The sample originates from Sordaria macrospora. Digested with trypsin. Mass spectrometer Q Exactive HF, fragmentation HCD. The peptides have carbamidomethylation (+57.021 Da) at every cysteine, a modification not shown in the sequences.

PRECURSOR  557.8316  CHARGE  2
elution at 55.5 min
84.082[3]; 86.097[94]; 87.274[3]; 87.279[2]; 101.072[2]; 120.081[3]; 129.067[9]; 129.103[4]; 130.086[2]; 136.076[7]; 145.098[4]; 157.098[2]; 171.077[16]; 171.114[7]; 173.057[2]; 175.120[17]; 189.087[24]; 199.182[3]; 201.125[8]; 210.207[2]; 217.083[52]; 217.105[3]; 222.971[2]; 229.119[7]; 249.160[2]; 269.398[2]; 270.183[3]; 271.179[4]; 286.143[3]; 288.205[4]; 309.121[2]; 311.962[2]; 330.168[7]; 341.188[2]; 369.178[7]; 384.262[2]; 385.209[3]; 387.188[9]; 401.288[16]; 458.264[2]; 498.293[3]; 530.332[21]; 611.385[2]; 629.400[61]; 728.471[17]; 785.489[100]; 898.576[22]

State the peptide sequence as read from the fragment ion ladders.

The precursor at m/z 557.8316, charge 2+, has a neutral mass of 1113.649 Da.

y series, read from the C-terminus, starting from water plus a proton (19.018):
y1 175.120: +156.102 = R
y2 288.205: +113.085 = L/I
y3 401.288: +113.083 = L/I
y4 530.332: +129.044 = E
y5 629.400: +99.068 = V
y6 728.471: +99.071 = V
y7 785.489: +57.018 = G
y8 898.576: +113.087 = L/I
From: last y ion; to: whole peptide (MH+); difference: 216.08 = possibly D + T, or E + S

b ladder, starting at 1.007 for a proton, read from the N-terminus:
b2 217.083: +216.076 = possibly D + T, or E + S
b3 330.168: +113.085 = L/I
b4 387.188: +57.020 = G

Reading, N- to C-terminus: <gap 216.076>LGVVELLR (unresolved stretches are given as masses). Mass does not tell L from I, so L stands for either.

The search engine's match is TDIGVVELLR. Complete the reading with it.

216.076 = TD (calculated 216.075)
The peptide's calculated mass is 1113.639 Da.

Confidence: almost certain, 99%
Peaks accounted for:
| m/z | ion |
|---|---|
| 86.10 | Imm-L/I |
| 129.10 | GV-CO internal |
| 157.10 | GV internal |
| 171.11 | IG internal |
| 175.12 | y1 |
| 189.09 | a2 |
| 201.13 | DI-CO internal |
| 217.08 | b2 |
| 229.12 | DI internal |
| 270.18 | IGV internal |
| 271.18 | y2-NH3 |
| 286.14 | DIG internal |
| 288.21 | y2 |
| 330.17 | b3 |
| 369.18 | b4-H2O |
| 384.26 | y3-NH3 |
| 385.21 | DIGV internal |
| 387.19 | b4 |
| 401.29 | y3 |
| 530.33 | y4 |
| 611.39 | y5-H2O |
| 629.40 | y5 |
| 728.47 | y6 |
| 785.49 | y7 |
| 898.58 | y8 |